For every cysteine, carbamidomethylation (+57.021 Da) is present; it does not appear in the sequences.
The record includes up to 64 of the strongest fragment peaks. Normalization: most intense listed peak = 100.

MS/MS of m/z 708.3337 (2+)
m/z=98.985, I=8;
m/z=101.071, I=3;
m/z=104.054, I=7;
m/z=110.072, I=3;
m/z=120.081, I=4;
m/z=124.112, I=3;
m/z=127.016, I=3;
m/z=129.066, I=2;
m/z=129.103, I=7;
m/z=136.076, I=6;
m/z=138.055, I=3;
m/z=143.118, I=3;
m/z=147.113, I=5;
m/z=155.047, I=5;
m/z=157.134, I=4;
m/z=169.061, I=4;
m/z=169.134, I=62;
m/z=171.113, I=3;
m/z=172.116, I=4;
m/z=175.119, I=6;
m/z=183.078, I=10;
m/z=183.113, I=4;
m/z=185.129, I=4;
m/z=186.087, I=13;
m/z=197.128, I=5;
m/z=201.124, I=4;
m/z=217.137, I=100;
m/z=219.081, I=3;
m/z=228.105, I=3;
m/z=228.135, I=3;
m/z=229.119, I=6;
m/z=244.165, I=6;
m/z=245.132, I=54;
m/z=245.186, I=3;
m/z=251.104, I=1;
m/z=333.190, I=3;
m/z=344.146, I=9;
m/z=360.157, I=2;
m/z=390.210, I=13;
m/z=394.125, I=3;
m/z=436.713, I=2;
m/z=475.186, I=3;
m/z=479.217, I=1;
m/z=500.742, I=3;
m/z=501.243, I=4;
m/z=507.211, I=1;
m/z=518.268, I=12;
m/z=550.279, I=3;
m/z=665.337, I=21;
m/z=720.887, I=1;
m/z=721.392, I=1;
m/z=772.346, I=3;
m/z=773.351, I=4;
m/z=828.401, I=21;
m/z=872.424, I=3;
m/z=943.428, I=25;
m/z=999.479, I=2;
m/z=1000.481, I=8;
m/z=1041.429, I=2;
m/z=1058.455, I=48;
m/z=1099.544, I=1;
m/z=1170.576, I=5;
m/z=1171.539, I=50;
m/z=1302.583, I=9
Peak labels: 175.12 y1, 333.19 y3, 390.21 y4, 518.27 y5, 665.34 y6, 828.40 y7, 943.43 y8, 1058.46 y9, 1171.54 y10, 1302.58 y11, 245.13 b2, 501.24 y5-NH3, 1041.43 y9-NH3, 217.14 a2, 186.09 internal QG, 201.12 internal ID-CO, 229.12 internal ID, 344.15 internal IDD, 360.16 internal MID, 394.13 internal DDY, 475.19 internal MIDD, 507.21 internal IDDY, 101.07 imm Q, 104.05 imm M, 120.08 imm F, 136.08 imm Y
Putative IDs:
- IMIDDYFQGGTR, probability 99%
PTMs: none | Monoisotopic mass: 1414.6551 Da | Mass error: -1.6 ppm | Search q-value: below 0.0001 | Taxon: Paracoccus denitrificans | Precursor neutral mass: 1414.653 Da | Order taken from the database: G10-T11

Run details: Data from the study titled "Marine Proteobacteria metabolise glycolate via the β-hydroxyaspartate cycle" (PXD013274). The specimen is from Paracoccus denitrificans PD1222. Recorded for this sample: strain: PD1222; material: cells; time: mid-exponential phase; extract: SDS lysate, tryptic peptides (SP3). Proteins were proteolysed with trypsin. The measurements were made on Q Exactive.